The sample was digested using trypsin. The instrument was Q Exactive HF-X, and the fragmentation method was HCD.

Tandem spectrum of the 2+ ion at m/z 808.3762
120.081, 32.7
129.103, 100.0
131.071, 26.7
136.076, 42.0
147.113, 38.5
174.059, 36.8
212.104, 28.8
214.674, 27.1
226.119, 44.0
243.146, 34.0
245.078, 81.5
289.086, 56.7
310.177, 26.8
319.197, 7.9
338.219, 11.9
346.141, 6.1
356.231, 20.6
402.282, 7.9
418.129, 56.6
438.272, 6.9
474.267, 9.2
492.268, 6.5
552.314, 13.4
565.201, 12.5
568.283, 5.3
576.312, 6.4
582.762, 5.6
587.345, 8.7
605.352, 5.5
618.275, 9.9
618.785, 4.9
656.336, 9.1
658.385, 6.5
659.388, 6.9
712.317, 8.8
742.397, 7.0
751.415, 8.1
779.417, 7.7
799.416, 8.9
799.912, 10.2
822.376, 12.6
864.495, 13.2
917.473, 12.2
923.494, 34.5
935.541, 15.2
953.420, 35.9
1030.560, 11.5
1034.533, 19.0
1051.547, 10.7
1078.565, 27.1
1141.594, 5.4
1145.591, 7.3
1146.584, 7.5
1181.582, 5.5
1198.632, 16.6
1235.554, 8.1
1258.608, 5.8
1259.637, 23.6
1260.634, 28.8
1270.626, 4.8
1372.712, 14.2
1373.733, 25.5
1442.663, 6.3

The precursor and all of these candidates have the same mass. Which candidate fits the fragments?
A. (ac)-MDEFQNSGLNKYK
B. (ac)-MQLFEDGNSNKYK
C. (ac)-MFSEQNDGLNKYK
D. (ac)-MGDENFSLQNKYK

Result: A, (ac)-MDEFQNSGLNKYK.

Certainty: 0.99
Peak identities: 120.08: immonium F; 129.10: y1-H2O; 136.08: immonium Y; 147.11: y1; 174.06: b1; 289.09: b2; 310.18: y2; 356.23: internal LNK; 418.13: b3; 438.27: y3; 552.31: y4; 565.20: b4; 923.49: y8; 1034.53: y9-NH3; 1051.55: y9; 1181.58: y10-NH3; 1198.63: y10